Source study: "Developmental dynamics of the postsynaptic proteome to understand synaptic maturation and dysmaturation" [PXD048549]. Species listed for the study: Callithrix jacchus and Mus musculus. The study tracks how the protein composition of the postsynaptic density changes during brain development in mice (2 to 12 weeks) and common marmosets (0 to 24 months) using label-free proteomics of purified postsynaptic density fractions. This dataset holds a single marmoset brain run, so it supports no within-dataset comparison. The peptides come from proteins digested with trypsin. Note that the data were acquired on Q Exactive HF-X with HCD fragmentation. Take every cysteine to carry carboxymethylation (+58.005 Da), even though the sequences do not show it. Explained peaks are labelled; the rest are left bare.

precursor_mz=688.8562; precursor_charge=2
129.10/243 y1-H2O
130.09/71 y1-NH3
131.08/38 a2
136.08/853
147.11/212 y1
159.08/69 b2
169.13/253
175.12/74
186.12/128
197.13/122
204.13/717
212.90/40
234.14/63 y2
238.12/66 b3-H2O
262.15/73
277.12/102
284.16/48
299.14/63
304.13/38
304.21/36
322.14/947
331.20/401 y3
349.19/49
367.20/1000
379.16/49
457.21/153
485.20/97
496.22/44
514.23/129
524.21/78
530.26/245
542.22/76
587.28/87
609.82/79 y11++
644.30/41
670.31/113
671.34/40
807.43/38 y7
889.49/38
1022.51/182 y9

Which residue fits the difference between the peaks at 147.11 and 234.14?
Observed difference: 87.03. Matching residue: serine (S). Residue mass: 87.03.

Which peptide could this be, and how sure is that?
* ASPVSQSEFIPSK, probability 99%

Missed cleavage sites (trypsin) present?
Missed cleavages: none.

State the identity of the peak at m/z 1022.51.
Peak at m/z 1022.51, assigned y9: the last 9 residues (SQSEFIPSK), charge 1+.

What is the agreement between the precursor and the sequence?
A theoretical m/z of 688.8564 puts the error at -0.4 ppm.

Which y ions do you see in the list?
y1, y2, y3, y7, y9 and y11.